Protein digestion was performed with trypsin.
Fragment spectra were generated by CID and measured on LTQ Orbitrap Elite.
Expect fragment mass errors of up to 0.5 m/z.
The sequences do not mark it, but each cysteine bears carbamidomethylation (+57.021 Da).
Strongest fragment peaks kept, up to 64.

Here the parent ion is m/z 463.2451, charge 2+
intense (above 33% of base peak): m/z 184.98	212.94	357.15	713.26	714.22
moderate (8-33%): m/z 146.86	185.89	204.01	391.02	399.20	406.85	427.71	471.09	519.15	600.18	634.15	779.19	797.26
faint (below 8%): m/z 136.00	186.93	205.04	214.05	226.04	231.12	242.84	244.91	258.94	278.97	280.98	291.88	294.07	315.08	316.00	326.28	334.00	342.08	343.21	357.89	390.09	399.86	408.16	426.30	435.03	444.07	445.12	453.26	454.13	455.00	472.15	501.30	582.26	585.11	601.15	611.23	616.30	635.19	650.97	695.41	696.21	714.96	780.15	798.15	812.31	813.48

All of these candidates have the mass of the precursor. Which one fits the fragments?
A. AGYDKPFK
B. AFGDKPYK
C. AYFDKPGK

A.

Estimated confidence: very high, 99%
Explained peaks: imm Y 136.00, y1 146.86, y3 391.02, y6(2+) 399.20, b4 406.85, y7(2+) 427.71, p-H2O(2+) 454.13, y4 519.15, y5 634.15, y5 iso1 635.19, b7 779.19, y6 797.26, y6 iso1 798.15